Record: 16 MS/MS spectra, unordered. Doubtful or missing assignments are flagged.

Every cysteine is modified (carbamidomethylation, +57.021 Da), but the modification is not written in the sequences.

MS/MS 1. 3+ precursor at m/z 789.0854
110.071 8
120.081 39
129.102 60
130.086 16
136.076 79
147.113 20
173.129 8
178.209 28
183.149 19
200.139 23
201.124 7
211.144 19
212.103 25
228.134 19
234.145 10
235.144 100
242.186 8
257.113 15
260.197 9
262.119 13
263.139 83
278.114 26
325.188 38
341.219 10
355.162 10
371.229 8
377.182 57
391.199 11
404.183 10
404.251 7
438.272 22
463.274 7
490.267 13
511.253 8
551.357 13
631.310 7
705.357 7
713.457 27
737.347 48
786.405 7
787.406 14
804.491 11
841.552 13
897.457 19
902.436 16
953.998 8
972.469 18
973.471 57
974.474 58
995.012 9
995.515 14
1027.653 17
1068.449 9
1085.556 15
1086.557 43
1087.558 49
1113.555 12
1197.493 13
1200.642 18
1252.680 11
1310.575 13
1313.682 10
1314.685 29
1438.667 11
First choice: VYIPNLLLKLESEDPENYSK with an M+1 precursor, probable, 85%
Residues whose order the peaks leave open: V1-Y2, P4-L8, S12-D14, P15-E16, N17-Y18
Fragment assignments:
m/z 129.102: y1-H2O
m/z 130.086: y1-NH3
m/z 136.076: imm Y
m/z 147.113: y1
m/z 234.145: y2
m/z 235.144: a2
m/z 263.139: b2
m/z 325.188: int(IPN)
m/z 341.219: int(NLL)
m/z 371.229: int(KLE)
m/z 438.272: int(IPNL)
m/z 511.253: y4
m/z 551.357: int(PNLLL)
m/z 737.347: y6
m/z 995.012: y17^2
m/z 995.515: y17^2 iso1
m/z 1068.449: y9
m/z 1197.493: y10
m/z 1310.575: y11
m/z 1438.667: y12

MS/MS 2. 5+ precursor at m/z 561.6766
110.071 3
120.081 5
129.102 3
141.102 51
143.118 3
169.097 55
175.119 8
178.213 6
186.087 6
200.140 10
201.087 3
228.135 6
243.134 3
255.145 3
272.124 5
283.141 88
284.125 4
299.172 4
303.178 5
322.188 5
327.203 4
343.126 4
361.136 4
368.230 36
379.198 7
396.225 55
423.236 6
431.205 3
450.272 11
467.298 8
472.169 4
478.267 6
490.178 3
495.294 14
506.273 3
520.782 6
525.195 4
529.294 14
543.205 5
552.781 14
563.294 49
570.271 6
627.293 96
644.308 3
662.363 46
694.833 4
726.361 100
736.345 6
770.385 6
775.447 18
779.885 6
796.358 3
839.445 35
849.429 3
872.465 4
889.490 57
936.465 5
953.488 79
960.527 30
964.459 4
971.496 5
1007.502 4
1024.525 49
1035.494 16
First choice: not identified

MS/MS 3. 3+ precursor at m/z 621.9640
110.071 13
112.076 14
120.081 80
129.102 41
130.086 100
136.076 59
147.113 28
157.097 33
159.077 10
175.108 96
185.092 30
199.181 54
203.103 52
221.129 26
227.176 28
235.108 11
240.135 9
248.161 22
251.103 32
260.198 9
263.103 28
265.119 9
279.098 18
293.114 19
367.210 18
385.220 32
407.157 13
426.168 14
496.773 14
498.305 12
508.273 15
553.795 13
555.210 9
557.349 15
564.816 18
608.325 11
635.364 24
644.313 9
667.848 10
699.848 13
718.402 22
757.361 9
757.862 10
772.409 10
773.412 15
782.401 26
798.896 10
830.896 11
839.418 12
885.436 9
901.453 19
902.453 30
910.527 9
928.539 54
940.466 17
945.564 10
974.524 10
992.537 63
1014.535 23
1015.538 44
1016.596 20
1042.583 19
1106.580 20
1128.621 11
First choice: TTFDYENPLM(+15.99)HIHTK with an M+1 precursor, secure, 99%
Residues whose order the peaks leave open: Y5-E6, P8-L9
Fragment assignments:
m/z 110.071: imm H
m/z 120.081: imm F
m/z 129.102: y1-H2O
m/z 130.086: y1-NH3
m/z 136.076: imm Y
m/z 147.113: y1
m/z 175.108: a2
m/z 185.092: b2-H2O
m/z 203.103: b2
m/z 235.108: int(FD-CO)
m/z 248.161: y2
m/z 251.103: int(DY-CO)
m/z 263.103: int(FD)
m/z 265.119: int(YE-CO)
m/z 279.098: int(DY)
m/z 293.114: int(YE)
m/z 367.210: y3-H2O
m/z 385.220: y3
m/z 407.157: int(YEN)
m/z 426.168: int(FDY)
m/z 496.773: y8^2
m/z 498.305: y4
m/z 553.795: y9^2
m/z 555.210: int(FDYE)
m/z 608.325: int(PLM(+15.99)HI)
m/z 635.364: y5
m/z 667.848: y11-CH4SO^2
m/z 699.848: y11^2
m/z 718.402: y6-CH4SO
m/z 757.361: y12^2
m/z 757.862: y12^2 iso1
m/z 782.401: y6
m/z 798.896: y13-CH4SO^2
m/z 830.896: y13^2
m/z 928.539: y8-CH4SO
m/z 974.524: y8-H2O
m/z 992.537: y8
m/z 1042.583: y9-CH4SO
m/z 1106.580: y9

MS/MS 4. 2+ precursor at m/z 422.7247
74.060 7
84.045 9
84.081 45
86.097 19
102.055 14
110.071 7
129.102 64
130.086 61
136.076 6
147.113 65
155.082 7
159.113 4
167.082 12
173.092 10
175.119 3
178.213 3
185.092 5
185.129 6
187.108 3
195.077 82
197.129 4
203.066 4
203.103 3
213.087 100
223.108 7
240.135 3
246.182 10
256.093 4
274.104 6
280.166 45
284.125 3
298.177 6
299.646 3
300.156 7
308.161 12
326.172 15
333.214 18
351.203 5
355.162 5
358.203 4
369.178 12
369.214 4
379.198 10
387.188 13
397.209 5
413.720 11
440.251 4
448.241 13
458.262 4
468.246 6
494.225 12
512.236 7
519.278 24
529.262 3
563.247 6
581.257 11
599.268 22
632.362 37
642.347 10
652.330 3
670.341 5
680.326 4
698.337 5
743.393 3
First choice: no reliable match

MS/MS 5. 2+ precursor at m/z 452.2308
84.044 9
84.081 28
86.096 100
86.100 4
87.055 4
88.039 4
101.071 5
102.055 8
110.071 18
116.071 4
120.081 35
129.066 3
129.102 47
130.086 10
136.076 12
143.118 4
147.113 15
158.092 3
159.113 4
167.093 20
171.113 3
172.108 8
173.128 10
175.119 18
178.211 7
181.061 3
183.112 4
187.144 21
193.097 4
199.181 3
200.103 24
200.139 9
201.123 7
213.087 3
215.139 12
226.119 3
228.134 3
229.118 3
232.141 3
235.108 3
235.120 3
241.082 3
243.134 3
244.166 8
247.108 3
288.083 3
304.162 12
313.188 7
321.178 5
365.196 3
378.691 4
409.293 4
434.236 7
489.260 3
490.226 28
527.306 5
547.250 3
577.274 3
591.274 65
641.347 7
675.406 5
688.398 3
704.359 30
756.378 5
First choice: (+42.01)-GVITGEER with an M+1 precursor, probable, 90%
Residues whose order the peaks leave open: G1-V2, G5-E6
Fragment assignments:
m/z 84.044: imm E-H2O
m/z 86.096: imm L/I
m/z 102.055: imm E
m/z 158.092: y1-NH3
m/z 171.113: a2
m/z 175.119: y1
m/z 304.162: y2
m/z 490.226: y4
m/z 591.274: y5
m/z 704.359: y6

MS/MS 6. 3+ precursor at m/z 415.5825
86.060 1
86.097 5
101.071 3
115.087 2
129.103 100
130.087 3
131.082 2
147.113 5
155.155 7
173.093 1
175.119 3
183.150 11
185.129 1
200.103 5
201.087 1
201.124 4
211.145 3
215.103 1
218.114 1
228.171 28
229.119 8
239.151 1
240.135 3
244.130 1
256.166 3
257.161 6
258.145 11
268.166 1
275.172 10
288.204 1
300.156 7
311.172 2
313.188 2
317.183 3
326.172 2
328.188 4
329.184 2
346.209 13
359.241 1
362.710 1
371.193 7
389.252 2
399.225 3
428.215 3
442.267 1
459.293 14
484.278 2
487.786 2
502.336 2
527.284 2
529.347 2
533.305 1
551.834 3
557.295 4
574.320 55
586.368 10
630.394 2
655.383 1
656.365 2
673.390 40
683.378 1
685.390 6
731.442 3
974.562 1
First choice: not identified

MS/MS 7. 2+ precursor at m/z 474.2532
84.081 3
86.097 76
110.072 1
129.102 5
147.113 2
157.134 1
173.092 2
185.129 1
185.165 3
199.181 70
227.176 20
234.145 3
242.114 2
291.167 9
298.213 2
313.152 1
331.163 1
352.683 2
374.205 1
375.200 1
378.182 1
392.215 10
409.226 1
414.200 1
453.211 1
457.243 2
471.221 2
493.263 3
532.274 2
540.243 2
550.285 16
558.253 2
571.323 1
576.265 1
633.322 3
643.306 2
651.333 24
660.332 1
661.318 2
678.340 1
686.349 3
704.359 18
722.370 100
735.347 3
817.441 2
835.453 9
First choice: (-18.01)-ELN(+0.98)SKASSK with an M+1 precursor, probable, 85%
Residues whose order the peaks leave open: N3-K5, A6-S7
Fragment assignments:
m/z 84.081: imm K-NH3
m/z 86.097: imm L/I
m/z 129.102: y1-H2O
m/z 147.113: y1
m/z 234.145: y2
m/z 313.152: int(N(+0.98)SK-H2O)
m/z 331.163: int(N(+0.98)SK)
m/z 352.683: y7-H2O^2
m/z 374.205: y4-H2O
m/z 392.215: y4
m/z 409.226: y8-H2O^2
m/z 704.359: y7-H2O
m/z 722.370: y7
m/z 817.441: y8-H2O
m/z 835.453: y8

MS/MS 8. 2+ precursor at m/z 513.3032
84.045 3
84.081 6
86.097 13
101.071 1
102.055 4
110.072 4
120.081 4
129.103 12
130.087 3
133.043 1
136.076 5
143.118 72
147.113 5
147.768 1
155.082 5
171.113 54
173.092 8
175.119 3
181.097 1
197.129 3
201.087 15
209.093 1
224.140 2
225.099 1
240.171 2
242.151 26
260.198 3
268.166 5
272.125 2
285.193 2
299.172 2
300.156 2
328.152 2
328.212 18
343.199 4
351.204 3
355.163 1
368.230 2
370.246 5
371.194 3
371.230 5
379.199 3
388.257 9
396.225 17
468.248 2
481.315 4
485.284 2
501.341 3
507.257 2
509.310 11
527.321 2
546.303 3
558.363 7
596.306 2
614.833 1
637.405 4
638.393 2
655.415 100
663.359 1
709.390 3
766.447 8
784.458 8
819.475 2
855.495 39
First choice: (+42.01)-KAPIGN(+0.98)AAIK, secure, 99%
Residues whose order the peaks leave open: P3-G5, N6-A8
Fragment assignments:
m/z 84.081: imm K-NH3
m/z 86.097: imm L/I
m/z 129.103: y1-H2O
m/z 130.087: y1-NH3
m/z 143.118: a1
m/z 147.113: y1
m/z 171.113: b1
m/z 224.140: b2-H2O
m/z 242.151: b2
m/z 260.198: y2
m/z 268.166: int(PIG)
m/z 371.194: int(N(+0.98)AAI)
m/z 481.315: a5
m/z 509.310: b5
m/z 784.458: y8
m/z 855.495: y9

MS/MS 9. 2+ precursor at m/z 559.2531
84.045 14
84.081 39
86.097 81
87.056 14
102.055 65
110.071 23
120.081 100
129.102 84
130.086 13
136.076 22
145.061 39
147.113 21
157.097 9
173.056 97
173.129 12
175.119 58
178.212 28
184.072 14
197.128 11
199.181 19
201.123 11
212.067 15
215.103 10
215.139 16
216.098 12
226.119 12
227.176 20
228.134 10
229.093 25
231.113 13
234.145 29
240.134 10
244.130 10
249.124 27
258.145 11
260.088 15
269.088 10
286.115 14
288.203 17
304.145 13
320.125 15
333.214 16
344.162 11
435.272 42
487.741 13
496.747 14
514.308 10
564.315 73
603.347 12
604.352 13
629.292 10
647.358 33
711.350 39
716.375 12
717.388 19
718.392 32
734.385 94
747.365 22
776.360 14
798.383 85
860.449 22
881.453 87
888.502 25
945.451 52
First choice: (+42.01)-EFSM(+15.99)EFLR with an M+1 precursor, probable, 90%
Residues whose order the peaks leave open: none
Fragment assignments:
m/z 84.045: imm E-H2O
m/z 86.097: imm L/I
m/z 102.055: imm E
m/z 120.081: imm F
m/z 175.119: y1
m/z 288.203: y2
m/z 435.272: y3
m/z 564.315: y4
m/z 647.358: y5-CH4SO
m/z 711.350: y5
m/z 734.385: y6-CH4SO
m/z 798.383: y6
m/z 881.453: y7-CH4SO
m/z 945.451: y7

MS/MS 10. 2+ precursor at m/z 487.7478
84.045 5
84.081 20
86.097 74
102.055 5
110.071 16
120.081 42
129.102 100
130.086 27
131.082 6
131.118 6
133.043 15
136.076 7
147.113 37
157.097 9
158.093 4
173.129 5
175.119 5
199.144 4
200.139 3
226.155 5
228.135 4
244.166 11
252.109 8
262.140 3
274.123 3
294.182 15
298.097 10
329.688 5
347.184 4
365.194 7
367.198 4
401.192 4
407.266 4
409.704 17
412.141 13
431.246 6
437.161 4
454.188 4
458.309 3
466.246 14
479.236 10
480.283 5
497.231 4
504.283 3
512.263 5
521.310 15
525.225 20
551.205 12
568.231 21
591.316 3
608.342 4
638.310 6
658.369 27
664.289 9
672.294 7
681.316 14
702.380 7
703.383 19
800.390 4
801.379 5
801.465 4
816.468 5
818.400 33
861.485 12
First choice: (-17.03)-QINN(+0.98)NLFK, favoured, 65%; or (-17.03)-QIN(+0.98)NNLFK, outside chance, 20%
Same sequence; the site is what is uncertain.
Fragment assignments for the leading candidate:
m/z 84.045: a1
m/z 84.081: imm K-NH3
m/z 86.097: imm L/I
m/z 120.081: imm F
m/z 129.102: y1-H2O
m/z 130.086: y1-NH3
m/z 147.113: y1
m/z 294.182: y2
m/z 407.266: y3
m/z 437.161: b4-NH3
m/z 454.188: b4
m/z 479.236: p-NH3^2
m/z 504.283: y4-NH3
m/z 521.310: y4
m/z 551.205: b5-NH3
m/z 568.231: b5
m/z 664.289: b6-NH3
m/z 681.316: b6

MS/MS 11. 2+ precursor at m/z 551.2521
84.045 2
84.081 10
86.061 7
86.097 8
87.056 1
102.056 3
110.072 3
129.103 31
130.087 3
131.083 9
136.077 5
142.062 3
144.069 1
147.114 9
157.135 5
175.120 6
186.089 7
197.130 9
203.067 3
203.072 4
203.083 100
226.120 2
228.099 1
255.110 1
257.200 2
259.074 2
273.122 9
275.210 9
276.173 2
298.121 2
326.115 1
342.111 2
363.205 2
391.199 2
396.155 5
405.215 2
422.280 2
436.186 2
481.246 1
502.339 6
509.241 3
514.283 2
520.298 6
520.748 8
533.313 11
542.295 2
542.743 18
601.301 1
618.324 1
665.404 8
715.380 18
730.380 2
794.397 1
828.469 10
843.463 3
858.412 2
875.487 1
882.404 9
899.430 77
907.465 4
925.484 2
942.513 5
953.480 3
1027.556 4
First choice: unidentified

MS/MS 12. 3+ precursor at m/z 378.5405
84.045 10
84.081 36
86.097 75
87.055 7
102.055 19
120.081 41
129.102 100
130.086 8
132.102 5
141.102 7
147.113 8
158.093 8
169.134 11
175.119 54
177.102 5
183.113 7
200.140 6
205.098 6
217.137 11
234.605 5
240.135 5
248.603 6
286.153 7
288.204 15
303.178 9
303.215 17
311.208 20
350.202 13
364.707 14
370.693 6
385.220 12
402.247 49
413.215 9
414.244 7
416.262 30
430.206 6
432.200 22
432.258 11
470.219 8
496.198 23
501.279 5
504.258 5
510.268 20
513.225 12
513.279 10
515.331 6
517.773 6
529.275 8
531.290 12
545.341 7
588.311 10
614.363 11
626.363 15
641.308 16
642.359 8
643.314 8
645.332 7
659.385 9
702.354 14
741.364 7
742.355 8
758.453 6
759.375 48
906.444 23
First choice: PYNVKDQLR with an M+1 precursor, favoured, 80%; or PYN(+0.98)VKDQLR, outside chance, 10%
Deamidation and a 13C precursor both add about 1 Da.
Fragment assignments for the leading candidate:
m/z 84.045: imm Q-NH3
m/z 84.081: imm K-NH3
m/z 86.097: imm L/I
m/z 87.055: imm N
m/z 158.093: y1-NH3
m/z 175.119: y1
m/z 288.204: y2
m/z 416.262: y3
m/z 513.279: y4-H2O
m/z 531.290: y4
m/z 642.359: y5-NH3
m/z 659.385: y5
m/z 758.453: y6

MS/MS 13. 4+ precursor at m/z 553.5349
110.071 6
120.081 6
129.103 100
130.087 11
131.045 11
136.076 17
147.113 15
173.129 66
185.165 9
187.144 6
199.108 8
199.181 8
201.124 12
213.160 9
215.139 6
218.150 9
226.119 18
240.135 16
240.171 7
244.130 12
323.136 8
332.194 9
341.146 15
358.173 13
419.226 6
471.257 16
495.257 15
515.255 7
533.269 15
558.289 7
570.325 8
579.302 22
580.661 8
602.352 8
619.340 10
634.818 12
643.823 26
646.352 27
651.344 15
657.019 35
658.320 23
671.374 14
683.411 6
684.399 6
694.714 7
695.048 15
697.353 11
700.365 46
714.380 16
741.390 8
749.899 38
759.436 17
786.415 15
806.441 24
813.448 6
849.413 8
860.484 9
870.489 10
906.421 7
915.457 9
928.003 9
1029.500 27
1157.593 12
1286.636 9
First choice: no reliable match

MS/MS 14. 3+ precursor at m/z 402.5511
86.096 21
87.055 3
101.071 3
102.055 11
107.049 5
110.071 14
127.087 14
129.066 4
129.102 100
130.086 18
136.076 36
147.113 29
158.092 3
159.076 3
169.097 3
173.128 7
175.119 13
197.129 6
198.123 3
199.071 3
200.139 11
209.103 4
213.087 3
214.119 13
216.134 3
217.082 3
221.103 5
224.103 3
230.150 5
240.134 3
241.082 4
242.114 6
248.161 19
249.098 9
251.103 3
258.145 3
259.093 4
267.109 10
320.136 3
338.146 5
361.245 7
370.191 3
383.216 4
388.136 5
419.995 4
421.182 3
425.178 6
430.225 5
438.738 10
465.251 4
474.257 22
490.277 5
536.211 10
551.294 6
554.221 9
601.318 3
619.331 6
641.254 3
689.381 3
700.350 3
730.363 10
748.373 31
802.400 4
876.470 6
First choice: (+42.01)-SKAKEEEITK with an M+1 precursor, secure, 99%
Residues whose order the peaks leave open: S1-K2
Fragment assignments:
m/z 86.096: imm L/I
m/z 102.055: a1
m/z 129.102: y1-H2O
m/z 130.086: y1-NH3
m/z 147.113: y1
m/z 230.150: a2
m/z 240.134: b2-H2O
m/z 248.161: y2
m/z 258.145: b2
m/z 361.245: y3
m/z 388.136: int(EEE)
m/z 430.225: y7-NH3^2
m/z 438.738: y7^2
m/z 465.251: y8-H2O^2
m/z 474.257: y8^2
m/z 601.318: y5-H2O
m/z 619.331: y5
m/z 730.363: y6-H2O
m/z 748.373: y6
m/z 876.470: y7

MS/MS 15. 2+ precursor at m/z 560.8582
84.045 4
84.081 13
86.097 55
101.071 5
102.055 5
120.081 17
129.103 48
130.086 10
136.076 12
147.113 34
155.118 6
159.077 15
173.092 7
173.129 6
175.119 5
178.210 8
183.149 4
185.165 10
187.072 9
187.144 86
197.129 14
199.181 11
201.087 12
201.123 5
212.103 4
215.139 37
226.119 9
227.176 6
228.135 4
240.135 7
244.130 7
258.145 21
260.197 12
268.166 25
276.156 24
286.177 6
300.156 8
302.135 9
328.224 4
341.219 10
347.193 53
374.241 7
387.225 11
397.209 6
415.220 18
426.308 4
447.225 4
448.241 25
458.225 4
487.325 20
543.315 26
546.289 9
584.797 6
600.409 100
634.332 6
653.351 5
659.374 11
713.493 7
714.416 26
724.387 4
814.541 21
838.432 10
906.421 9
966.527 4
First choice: (+42.01)-SKFILLNLK with an M+3 precursor, secure, 99%
Residues whose order the peaks leave open: S1-K2
Fragment assignments:
m/z 84.081: imm K-NH3
m/z 86.097: imm L/I
m/z 102.055: a1
m/z 120.081: imm F
m/z 129.103: y1-H2O
m/z 130.086: y1-NH3
m/z 147.113: y1
m/z 240.135: b2-H2O
m/z 258.145: b2
m/z 260.197: y2
m/z 341.219: int(LLN)
m/z 374.241: y3
m/z 487.325: y4
m/z 600.409: y5
m/z 713.493: y6

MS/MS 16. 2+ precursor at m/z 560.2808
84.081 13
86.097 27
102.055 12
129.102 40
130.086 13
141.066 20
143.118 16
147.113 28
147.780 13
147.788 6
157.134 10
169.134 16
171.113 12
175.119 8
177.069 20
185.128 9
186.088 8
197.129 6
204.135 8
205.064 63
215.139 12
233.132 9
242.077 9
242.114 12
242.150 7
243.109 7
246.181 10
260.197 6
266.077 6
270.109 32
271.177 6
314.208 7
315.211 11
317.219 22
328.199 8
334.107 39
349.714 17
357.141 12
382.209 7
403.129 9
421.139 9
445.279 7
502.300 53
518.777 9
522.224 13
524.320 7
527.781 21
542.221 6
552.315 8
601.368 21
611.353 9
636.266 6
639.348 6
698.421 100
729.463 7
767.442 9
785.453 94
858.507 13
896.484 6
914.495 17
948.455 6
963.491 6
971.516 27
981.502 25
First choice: M(+15.99)GESPVGQGIK with an M+1 precursor, secure, 99%
Residues whose order the peaks leave open: none
Fragment assignments:
m/z 84.081: imm K-NH3
m/z 86.097: imm L/I
m/z 102.055: imm E
m/z 129.102: y1-H2O
m/z 130.086: y1-NH3
m/z 141.066: b2-CH4SO
m/z 143.118: int(GI-CO)
m/z 147.113: y1
m/z 169.134: int(PV-CO)
m/z 171.113: int(GI)
m/z 177.069: a2
m/z 186.088: int(GQ)
m/z 197.129: int(PV)
m/z 205.064: b2
m/z 243.109: int(GQG)
m/z 260.197: y2
m/z 270.109: b3-CH4SO
m/z 317.219: y3
m/z 334.107: b3
m/z 349.714: y7^2
m/z 357.141: b4-CH4SO
m/z 382.209: int(PVGQ)
m/z 403.129: b4-H2O
m/z 421.139: b4
m/z 445.279: y4
m/z 502.300: y5
m/z 527.781: p-CH4SO^2
m/z 552.315: int(PVGQGI)
m/z 601.368: y6
m/z 698.421: y7
m/z 767.442: y8-H2O
m/z 785.453: y8
m/z 896.484: y9-H2O
m/z 914.495: y9
m/z 971.516: y10

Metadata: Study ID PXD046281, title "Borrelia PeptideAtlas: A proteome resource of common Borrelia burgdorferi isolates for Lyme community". Sample from Borreliella burgdorferi.